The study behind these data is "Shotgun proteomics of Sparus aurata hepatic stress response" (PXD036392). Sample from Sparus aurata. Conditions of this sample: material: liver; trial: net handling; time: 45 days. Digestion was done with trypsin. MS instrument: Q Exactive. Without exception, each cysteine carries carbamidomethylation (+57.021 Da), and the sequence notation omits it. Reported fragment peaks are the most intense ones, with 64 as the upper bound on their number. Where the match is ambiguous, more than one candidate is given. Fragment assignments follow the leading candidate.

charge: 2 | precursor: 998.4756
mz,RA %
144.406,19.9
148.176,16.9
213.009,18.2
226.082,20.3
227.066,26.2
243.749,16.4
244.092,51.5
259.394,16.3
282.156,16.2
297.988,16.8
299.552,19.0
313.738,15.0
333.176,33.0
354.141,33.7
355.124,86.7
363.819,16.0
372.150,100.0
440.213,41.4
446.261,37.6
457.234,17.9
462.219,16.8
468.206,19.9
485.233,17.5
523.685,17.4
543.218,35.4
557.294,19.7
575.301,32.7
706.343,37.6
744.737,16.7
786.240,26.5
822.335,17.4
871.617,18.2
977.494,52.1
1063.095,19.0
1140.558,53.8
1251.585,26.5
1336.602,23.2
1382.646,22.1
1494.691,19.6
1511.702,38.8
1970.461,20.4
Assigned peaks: b3 (372.150), b3-NH3 (355.124), y10 (1140.558), y9 (977.494), b2 (244.092), y13 (1511.702), y4 (446.261), y6 (706.343), b3-H2O (354.141), y3 (333.176), y5 (575.301), y11-NH3 (1251.585), b2-NH3 (227.066), b2-H2O (226.082), b4-NH3 (468.206), y5-H2O (557.294), b4 (485.233)
Proposed peptide: QDQIENQYGTLMELGEK, good
Monoisotopic mass: 1994.9255 Da
Error: +5.6 ppm
Matched intensity: 59%
From protein: Spectrin alpha chain, non-erythrocytic 1 (SPTAN1, A0A671Y1M2)
Precursor neutral mass: 1994.937 Da